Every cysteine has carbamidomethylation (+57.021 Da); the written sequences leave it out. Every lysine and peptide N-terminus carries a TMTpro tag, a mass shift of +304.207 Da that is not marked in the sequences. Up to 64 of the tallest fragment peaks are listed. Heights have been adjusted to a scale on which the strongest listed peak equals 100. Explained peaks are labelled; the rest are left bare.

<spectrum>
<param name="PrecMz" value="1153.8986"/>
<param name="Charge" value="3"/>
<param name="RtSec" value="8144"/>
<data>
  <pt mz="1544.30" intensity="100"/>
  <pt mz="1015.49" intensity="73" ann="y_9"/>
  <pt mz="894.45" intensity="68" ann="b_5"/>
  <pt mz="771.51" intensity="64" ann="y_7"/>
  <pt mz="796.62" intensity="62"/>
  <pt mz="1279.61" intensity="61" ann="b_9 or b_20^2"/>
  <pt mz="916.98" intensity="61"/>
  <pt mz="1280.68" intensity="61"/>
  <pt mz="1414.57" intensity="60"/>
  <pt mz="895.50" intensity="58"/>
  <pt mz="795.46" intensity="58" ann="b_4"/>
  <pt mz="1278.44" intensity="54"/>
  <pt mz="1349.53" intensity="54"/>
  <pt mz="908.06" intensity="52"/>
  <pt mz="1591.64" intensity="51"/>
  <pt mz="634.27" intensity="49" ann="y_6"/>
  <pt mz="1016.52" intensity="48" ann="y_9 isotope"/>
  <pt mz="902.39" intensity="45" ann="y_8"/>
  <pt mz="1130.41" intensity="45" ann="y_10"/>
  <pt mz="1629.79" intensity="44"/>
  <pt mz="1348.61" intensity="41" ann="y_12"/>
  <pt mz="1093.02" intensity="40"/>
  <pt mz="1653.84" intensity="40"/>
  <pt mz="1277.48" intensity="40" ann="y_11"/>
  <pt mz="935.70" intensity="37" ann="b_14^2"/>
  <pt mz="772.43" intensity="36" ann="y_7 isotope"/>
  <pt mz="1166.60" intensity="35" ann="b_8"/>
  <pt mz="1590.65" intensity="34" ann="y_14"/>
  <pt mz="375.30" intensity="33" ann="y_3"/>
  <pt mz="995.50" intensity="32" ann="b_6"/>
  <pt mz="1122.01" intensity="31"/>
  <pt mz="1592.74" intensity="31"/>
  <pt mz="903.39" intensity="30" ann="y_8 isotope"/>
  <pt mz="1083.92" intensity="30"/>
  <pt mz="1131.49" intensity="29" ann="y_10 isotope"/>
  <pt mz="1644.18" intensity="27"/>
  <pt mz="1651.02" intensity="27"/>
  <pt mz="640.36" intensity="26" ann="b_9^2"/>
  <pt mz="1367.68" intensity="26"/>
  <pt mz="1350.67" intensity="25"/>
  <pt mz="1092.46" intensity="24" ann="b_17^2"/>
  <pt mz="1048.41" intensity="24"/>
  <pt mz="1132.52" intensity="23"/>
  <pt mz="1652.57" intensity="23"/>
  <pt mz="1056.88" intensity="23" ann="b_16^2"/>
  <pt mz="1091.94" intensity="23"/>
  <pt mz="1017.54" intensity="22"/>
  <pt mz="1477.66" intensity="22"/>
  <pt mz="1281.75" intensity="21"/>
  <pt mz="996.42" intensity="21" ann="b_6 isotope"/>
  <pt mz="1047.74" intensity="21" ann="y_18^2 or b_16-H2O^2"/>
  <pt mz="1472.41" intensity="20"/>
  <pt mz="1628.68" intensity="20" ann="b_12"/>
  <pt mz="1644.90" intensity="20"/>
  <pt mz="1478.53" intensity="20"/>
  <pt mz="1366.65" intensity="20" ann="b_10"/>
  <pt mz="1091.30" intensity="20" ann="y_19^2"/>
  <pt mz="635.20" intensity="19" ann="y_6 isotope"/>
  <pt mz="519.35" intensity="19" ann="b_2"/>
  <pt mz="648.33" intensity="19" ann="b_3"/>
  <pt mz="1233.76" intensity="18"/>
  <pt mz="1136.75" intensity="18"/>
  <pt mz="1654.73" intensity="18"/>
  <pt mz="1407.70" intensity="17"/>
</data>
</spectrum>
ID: VDEFVTGNLSFDQINQAFDLMHSGDSIR (prob. 99%)
Modifications: only the fixed ones
Chemical formula: C145[13C]7H232N38[15N]2O50S
Error: +0.1 ppm
Bonds covered: 18 of 27
Protein: Alcohol dehydrogenase class-3 (Adh5, P28474)
Protein positions: 342-369
Species: Mus musculus
Precursor neutral mass: 3458.674 Da
Order not fixed by the main ion series: V1-D2, G7-N8, F11-D12, Q13-I14, N15-Q16, S23-D25, S26-R28

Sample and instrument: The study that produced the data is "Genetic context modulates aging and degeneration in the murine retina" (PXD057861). Organism of origin: Mus musculus. Peptides were generated by digestion with trypsin. Spectra from Orbitrap Eclipse, fragmentation method CID. Fragment m/z values are accurate only to about 0.5.